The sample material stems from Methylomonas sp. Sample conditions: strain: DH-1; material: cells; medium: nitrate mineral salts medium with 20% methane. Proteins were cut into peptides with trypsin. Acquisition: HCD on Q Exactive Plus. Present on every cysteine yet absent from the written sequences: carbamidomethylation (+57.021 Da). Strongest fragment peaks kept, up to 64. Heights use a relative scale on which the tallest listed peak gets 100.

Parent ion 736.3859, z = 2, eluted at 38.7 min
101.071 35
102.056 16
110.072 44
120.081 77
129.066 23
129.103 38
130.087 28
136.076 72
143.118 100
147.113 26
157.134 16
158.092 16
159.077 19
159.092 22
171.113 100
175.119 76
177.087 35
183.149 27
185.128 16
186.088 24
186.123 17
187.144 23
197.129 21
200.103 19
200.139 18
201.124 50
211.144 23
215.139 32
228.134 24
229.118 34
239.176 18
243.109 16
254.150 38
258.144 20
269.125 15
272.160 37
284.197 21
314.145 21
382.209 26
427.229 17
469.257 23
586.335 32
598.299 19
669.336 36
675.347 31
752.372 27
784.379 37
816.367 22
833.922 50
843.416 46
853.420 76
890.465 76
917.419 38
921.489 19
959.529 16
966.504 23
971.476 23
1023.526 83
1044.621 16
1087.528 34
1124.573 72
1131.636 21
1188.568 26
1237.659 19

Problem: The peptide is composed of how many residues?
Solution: Length: 13 residues.

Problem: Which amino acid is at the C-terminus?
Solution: R, arginine.

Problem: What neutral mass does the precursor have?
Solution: Applying (m/z − 1.00728) × 2 yields 1470.757 Da.

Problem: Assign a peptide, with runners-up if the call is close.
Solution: VALTGLTM[Oxidation]AEFFR (0.99)

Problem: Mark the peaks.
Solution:
y1 175.119
y3 469.257
y4 598.299
y5 669.336
y6 816.367
y7 917.419
y9 1087.528
y10 1188.568
b2 171.113
b3 284.197
y1-NH3 158.092
y6-CH4SO 752.372
y7-CH4SO 853.420
y8-CH4SO 966.504
y9-CH4SO 1023.526
y10-CH4SO 1124.573
y11-CH4SO 1237.659
a2 143.118
internal LTG-H2O 254.150
internal LTG 272.160
immonium E 102.056
immonium F 120.081

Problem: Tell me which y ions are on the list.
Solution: y1, y3, y4, y5, y6, y7, y9 and y10.

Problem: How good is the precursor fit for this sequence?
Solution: The calculated m/z equals 736.3843; accordingly, the error equals +2.1 ppm.